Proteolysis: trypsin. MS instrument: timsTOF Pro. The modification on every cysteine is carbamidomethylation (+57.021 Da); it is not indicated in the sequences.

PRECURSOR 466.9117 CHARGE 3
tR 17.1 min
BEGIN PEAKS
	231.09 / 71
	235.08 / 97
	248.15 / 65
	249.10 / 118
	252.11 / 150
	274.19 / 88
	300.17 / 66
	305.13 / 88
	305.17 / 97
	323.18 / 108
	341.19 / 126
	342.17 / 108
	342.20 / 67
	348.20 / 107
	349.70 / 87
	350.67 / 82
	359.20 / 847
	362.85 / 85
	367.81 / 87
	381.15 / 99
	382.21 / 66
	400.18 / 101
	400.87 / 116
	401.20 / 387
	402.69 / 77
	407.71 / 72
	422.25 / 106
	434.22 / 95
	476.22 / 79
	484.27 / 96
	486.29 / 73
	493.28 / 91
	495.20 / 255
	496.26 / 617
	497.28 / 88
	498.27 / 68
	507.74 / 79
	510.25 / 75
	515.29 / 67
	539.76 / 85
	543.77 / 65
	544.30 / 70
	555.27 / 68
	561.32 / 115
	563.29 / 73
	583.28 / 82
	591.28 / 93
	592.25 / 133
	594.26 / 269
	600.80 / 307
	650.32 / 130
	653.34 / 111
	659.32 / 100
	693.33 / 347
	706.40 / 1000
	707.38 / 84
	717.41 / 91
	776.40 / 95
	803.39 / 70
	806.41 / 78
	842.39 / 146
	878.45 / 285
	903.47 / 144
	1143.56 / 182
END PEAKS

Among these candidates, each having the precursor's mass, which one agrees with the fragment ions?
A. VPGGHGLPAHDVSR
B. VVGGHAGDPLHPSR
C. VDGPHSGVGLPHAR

VVGGHAGDPLHPSR, option B.

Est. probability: 0.99
Ion assignments: y6 at 706.40, y3 at 359.20, y4 at 496.26, b8 at 693.33, y12^2 at 600.80, y8 at 878.45, y11 at 1143.56, int. GGH at 252.11, b10 at 903.47, y13^2 at 650.32, y3-H2O at 341.19, y12^3 at 400.87, y3-NH3 at 342.17, int. PLH at 348.20, int. HAGD at 381.15, y5^2 at 305.17, y11-H2O^2 at 563.29, y10^2 at 543.77